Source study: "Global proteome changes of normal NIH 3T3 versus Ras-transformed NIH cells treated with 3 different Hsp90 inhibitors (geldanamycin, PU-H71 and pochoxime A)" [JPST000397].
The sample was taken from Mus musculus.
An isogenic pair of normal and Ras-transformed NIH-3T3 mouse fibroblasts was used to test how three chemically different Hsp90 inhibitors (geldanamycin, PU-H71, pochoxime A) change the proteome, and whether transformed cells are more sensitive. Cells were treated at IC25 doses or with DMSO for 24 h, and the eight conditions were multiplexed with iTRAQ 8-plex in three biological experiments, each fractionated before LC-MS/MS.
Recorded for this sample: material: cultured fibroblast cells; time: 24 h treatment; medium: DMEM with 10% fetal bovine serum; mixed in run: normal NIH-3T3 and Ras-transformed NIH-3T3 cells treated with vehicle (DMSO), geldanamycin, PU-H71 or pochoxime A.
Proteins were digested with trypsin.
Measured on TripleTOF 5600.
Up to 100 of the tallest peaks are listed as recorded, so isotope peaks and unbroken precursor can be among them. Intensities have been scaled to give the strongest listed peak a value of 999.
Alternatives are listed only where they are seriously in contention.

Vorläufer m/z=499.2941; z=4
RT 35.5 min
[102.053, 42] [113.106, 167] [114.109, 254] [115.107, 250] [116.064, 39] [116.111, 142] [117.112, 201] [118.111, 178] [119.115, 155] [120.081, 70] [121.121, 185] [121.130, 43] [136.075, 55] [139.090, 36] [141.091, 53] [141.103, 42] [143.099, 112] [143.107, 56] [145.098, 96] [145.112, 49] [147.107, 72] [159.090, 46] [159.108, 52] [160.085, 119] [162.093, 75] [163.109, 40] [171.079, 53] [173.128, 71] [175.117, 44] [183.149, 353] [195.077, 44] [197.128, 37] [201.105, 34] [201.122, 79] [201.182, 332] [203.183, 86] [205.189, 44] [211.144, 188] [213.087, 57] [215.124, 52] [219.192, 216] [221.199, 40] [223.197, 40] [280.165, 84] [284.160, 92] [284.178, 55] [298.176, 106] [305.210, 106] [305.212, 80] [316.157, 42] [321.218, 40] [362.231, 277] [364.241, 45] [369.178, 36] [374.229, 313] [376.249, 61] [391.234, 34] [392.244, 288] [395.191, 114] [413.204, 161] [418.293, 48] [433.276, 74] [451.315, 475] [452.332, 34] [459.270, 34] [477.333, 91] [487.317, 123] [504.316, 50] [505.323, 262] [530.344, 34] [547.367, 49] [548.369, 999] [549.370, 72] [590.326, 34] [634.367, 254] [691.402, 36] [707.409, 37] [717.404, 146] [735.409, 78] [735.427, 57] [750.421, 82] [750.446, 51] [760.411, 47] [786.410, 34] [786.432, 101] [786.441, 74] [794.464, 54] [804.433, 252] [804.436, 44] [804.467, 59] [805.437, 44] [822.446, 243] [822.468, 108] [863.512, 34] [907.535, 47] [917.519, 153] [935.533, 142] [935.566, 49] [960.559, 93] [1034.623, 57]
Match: [+304.2054]-SLETSLVPLSDPK[+304.2054]
Assignment confidence: 99%
Modified residues: an iTRAQ 8-plex tag on the N-terminus and an iTRAQ 8-plex tag on K13
Share of listed intensity explained: 51%
Bond coverage: 11 of 12
From protein: Galactokinase (Galk1, Q9R0N0)
Taxon: Mus musculus
Neutral mass: 1993.147 Da
Residues whose order the peaks leave open: S10-D11
Peak labels:
mz,ion
548.369,y2
451.315,y1
392.244,b1
505.323,b2
114.109,tag reporter
634.367,b3
115.107,tag reporter
822.446,b5
117.112,tag reporter
121.121,tag reporter
118.111,tag reporter
113.106,tag reporter
413.204,int. PLSD
119.115,tag reporter
917.519,b6-H2O
717.404,b4-H2O
116.111,tag reporter
935.533,b6
487.317,b2-H2O
298.176,int. PLS
960.559,y6
477.333,a2
280.165,int. PLS-H2O
750.421,y4
305.212,tag ion
549.370,y2 isotope
735.427,b4
907.535,a6
364.241,a1
805.437,b5-H2O isotope
804.436,b5-H2O
102.053,imm E
863.512,y5